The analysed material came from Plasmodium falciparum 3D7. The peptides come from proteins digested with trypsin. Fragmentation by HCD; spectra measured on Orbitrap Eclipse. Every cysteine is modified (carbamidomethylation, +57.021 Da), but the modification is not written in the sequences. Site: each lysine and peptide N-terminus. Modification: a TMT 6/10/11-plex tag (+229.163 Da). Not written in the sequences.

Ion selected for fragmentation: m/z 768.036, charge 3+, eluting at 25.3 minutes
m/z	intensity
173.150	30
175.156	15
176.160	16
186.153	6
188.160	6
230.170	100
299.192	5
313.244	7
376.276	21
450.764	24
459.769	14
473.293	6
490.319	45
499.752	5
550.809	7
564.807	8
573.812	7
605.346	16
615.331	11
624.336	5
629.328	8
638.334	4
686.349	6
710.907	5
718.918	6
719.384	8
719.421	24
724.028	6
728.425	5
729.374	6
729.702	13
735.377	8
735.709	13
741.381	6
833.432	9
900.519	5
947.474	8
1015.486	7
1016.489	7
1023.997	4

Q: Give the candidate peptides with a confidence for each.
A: S(ph)KEDNNENNNDNK
Assignment confidence: very strong

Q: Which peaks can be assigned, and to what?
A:
230.170,whole tag
376.276,y1
450.764,b4-H3PO4(2+)
473.293,y2-NH3
490.319,y2
499.752,b4(2+)
564.807,b6-H3PO4(2+)
605.346,y3
629.328,b7-H3PO4(2+)
686.349,b8-H3PO4(2+)
719.384,y4
735.377,parent-H3PO4(3+)
735.709,parent-H3PO4(3+) iso1
833.432,y5
900.519,b4-H3PO4
947.474,y6

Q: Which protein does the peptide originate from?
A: threonine--tRNA ligase (PF3D7_1126000, Q8IIA4), residues 279 to 291.

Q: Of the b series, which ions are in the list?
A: b4.